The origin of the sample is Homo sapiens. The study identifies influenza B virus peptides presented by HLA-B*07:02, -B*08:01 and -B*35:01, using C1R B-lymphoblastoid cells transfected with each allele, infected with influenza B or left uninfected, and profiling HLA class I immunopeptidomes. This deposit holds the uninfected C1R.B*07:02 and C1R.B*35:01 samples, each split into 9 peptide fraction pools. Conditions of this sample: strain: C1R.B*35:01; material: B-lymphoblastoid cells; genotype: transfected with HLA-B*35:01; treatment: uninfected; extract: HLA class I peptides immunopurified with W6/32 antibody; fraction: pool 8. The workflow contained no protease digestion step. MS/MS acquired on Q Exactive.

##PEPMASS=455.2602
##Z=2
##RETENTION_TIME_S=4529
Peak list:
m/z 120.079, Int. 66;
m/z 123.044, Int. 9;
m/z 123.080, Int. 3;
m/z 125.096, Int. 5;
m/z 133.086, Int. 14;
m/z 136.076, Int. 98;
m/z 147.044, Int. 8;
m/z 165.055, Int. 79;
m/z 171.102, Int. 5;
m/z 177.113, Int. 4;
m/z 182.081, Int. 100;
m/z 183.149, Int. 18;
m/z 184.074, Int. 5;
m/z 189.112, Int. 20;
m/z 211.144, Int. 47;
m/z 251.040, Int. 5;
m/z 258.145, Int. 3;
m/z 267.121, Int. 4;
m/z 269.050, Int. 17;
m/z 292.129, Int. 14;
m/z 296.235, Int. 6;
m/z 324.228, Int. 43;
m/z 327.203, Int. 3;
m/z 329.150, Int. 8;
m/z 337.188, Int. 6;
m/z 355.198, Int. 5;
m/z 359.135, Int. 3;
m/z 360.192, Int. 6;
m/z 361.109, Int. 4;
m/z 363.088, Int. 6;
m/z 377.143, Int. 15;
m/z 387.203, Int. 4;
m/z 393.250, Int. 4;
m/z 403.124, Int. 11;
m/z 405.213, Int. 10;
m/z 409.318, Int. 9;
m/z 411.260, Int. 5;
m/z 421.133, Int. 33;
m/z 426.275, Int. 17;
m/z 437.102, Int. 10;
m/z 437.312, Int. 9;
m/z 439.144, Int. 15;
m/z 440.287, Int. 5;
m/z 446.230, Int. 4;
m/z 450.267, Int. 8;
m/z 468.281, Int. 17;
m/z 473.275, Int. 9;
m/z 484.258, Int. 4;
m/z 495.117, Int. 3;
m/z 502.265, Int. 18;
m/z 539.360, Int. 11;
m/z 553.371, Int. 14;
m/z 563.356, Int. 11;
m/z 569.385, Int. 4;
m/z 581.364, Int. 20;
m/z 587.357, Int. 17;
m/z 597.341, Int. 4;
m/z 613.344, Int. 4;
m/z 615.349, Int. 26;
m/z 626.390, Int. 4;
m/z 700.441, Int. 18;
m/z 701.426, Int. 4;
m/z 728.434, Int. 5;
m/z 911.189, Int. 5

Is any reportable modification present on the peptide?
No.

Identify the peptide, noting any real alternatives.
LPLISGFY (95%)

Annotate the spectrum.
120.08 [imm(F)], 136.08 [imm(Y)], 182.08 [y1], 183.15 [a2], 211.14 [b2], 258.15 [internal ISG], 292.13 [internal SGF], 296.24 [a3], 324.23 [b3], 329.15 [y2], 405.21 [internal ISGF], 409.32 [a4], 411.26 [internal PLIS], 437.31 [b4], 468.28 [internal PLISG], 553.37 [a6], 563.36 [b6-H2O], 581.36 [b6], 615.35 [internal PLISGF], 700.44 [a7], 728.43 [b7]

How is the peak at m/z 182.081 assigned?
m/z 182.081 represents y1, namely the last residue (Y), charge 1+.

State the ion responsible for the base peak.
That's y1 at m/z 182.081, in other words the last residue (Y), charge 1+.